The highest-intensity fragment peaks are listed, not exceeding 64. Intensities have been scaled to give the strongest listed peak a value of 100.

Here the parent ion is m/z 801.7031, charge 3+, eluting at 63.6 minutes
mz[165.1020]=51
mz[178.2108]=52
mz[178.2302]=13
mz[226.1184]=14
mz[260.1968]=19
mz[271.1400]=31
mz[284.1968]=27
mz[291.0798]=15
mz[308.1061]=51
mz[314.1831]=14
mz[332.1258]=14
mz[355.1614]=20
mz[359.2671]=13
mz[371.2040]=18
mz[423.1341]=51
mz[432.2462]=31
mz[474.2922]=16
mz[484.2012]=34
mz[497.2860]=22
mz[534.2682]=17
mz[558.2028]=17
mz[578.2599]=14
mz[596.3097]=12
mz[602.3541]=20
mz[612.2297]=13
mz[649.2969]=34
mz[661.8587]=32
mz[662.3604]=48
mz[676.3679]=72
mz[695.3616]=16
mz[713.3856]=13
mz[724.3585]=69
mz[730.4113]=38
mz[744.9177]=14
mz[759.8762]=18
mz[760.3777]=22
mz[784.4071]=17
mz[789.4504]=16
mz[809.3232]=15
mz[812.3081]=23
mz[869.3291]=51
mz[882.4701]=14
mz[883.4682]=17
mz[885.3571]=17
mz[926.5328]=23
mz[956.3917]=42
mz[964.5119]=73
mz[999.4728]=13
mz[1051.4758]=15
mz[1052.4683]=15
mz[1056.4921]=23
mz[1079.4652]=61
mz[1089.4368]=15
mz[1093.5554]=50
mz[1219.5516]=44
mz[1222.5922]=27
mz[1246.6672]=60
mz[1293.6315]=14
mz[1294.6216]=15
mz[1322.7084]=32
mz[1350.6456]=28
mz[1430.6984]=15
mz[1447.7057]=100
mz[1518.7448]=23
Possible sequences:
1. FC[Carbamidomethyl]DYGK[GG]APGAEEYAQQDVLK [0.99]
Modified residues: carbamidomethylation on C2 and a diglycine remnant of ubiquitin on K6
Formula: C105H155N27O36S
Error: +1.1 ppm
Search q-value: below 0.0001
Taxon: Homo sapiens
Precursor neutral mass: 2402.087 Da
Residues whose order the peaks leave open: F1-C2, Y4-K6, Y13-A14, L19-K20
Fragment ions: y13 = 1447.71, y8 = 964.51, y13²⁺ = 724.36, b2 = 308.11, b3 = 423.13, y9 = 1093.56, b7 = 956.39, y6 = 730.41, internal PGAEE = 484.20, y12 = 1350.65, y10 = 1222.59, y14 = 1518.74, y14²⁺ 13C = 760.38, y5 = 602.35, internal PGAE = 355.16, y2 = 260.20, internal GK[GG]A = 371.20, y14²⁺ = 759.88, internal YGK[GG]A = 534.27, b6 = 885.36, y4 = 474.29, internal APG = 226.12, y11 = 1293.63, internal DYGK[GG] = 578.26, y3 = 359.27, y6-NH3 = 713.39
Apparently also in the isolation window: VALVYGQMNEPPGAR [z=2] - b3 = 284.20, y5 = 497.29, y9 = 999.47, y10 = 1056.49, y11 = 1219.55

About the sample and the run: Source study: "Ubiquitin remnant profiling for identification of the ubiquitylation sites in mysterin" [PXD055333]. Organism(s): Homo sapiens. Experimental condition: strain: HEK293T; material: cells; genotype: mysterin RZ finger mutant (H4509A) overexpression; extract: K-ε-GG ubiquitin remnant peptide enrichment. Proteolytic enzyme: trypsin. Tandem mass spectra were obtained on Orbitrap Fusion Lumos by means of HCD fragmentation.